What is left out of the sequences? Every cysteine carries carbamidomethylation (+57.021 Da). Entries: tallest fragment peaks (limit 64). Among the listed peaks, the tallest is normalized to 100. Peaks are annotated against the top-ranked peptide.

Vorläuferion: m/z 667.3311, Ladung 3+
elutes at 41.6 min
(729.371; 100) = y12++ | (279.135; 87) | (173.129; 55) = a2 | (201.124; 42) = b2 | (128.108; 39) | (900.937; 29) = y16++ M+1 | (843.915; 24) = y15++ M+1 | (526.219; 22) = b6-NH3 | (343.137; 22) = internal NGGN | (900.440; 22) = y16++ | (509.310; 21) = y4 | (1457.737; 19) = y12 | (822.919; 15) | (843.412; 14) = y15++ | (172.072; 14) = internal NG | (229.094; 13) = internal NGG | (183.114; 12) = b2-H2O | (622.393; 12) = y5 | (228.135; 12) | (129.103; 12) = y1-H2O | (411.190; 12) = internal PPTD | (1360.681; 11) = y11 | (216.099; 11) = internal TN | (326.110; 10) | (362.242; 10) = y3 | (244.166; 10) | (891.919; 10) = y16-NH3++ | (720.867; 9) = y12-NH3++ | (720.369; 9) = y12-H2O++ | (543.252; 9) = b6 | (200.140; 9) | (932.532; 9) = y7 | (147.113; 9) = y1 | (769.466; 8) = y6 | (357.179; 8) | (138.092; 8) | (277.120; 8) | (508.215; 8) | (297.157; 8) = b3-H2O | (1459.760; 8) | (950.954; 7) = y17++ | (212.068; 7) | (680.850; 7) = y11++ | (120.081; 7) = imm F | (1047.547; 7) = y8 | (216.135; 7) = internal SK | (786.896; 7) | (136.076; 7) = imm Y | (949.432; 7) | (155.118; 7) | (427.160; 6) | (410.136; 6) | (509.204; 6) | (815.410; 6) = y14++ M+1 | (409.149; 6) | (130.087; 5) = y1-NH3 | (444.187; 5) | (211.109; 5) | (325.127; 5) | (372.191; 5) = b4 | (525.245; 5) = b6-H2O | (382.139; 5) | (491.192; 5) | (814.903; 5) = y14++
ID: VTNGGNPPTDDYFIFSKK, very strong
Modified residues: none
Calculated monoisotopic mass: 1998.9687 Da
Precursor error: +1.4 ppm
Intensity explained: 67%
Bond coverage: 13 of 17
Source protein: Chondroitin sulfate synthase 3 (CHSY3, Q70JA7)
Protein's organism: Homo sapiens
Order not shown by the fragments: G5-N6, P8-D10, S16-K17

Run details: Sample origin: Homo sapiens. Proteolysis: trypsin. Fragmentation technique: HCD.